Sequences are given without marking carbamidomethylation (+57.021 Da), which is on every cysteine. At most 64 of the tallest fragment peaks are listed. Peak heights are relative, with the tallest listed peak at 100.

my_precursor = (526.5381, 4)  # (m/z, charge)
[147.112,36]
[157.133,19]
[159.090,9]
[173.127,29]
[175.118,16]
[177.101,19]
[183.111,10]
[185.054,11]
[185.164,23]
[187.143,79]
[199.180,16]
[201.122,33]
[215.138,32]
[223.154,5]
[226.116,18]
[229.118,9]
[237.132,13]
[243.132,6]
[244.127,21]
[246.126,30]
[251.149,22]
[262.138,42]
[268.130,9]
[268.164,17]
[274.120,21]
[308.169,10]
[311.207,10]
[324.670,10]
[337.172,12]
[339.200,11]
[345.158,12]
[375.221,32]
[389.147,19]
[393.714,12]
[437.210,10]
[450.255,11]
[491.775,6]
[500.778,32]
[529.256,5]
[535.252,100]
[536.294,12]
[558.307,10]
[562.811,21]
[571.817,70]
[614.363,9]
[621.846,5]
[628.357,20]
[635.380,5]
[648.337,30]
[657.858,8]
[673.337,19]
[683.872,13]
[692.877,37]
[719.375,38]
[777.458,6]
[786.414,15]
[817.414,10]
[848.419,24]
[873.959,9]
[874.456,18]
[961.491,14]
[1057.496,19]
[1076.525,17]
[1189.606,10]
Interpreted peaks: 147.112: y1 | 187.143: internal-TI-CO | 201.122: internal-LD-CO | 215.138: internal-TI | 223.154: internal-LH-CO | 226.116: b3-H2O | 229.118: internal-LD | 237.132: internal-HV | 243.132: internal-IE | 244.127: b3 | 246.126: internal-IC-CO | 251.149: internal-LH | 262.138: y2 | 268.130: y4(2+) | 274.120: internal-IC | 308.169: internal-HVA | 324.670: y5(2+) | 339.200: b4-H2O | 345.158: internal-AIC | 375.221: y3 | 389.147: internal-CLD | 437.210: internal-AHLD | 535.252: y4 | 562.811: b11-H2O(2+) | 571.817: b11(2+) | 628.357: b12(2+) | 648.337: y5 | 683.872: b13-H2O(2+) | 692.877: b13(2+) | 719.375: y6 | 777.458: b8 | 817.414: y14(2+) | 848.419: y7 | 873.959: y15(2+) | 874.456: y15(2+) isotope | 961.491: y8 | 1076.525: y9 | 1189.606: y10
Call: AATILHVAHLDIEAICLDK
Probability correct: 99%
Molecular formula: C93H155N25O28S
Bond coverage: 14 of 18
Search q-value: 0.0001
From protein: Argininosuccinate synthase (TRIADDRAFT_21771, B3RNC9)
Location: 287-305
Precursor neutral mass: 2102.123 Da

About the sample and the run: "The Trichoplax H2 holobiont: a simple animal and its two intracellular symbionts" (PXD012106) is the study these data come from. Sample: Trichoplax sp. H2. The protein sample was treated with trypsin for digestion. The instrument was Q Exactive, and the fragmentation method was HCD.